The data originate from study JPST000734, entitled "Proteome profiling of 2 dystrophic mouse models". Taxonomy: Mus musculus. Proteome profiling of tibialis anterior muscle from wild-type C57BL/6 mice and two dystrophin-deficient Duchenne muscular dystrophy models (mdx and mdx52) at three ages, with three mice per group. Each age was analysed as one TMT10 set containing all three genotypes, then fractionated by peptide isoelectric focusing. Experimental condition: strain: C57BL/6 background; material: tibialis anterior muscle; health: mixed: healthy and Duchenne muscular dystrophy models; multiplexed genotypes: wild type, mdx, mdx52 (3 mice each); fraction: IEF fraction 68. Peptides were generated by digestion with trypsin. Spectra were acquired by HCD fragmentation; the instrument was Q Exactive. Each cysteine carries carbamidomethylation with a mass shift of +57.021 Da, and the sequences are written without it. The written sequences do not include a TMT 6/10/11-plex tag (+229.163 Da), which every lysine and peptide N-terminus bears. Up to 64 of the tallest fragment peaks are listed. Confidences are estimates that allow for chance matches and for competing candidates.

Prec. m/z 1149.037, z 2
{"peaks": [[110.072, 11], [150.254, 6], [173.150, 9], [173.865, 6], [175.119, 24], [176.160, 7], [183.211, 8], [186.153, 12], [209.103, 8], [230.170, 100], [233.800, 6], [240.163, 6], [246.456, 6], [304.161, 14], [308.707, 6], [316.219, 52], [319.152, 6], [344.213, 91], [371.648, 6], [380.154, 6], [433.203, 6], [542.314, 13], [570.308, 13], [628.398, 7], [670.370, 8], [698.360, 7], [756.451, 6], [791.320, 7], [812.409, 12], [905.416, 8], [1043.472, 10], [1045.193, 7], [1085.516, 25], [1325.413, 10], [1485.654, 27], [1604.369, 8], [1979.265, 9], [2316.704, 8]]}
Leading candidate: NPEQNPCSVHAQCIEER (very high)
Modifications: only the fixed ones
Theoretical neutral mass: 2296.0528 Da
Share of listed intensity explained: 68%
From protein: Thrombospondin-4 (Thbs4, Q9Z1T2)
Taxon: Mus musculus
Residues the ladder does not order: P2-E3, P6-H10, A11-I14
Fragment assignments: 110.072 = imm H, 175.119 = y1, 209.103 = internal HA, 230.170 = whole tag, 304.161 = y2, 316.219 = a1, 344.213 = b1, 433.203 = y3, 542.314 = a3, 570.308 = b3, 670.370 = a4, 698.360 = b4, 812.409 = b5, 905.416 = y7, 1485.654 = y12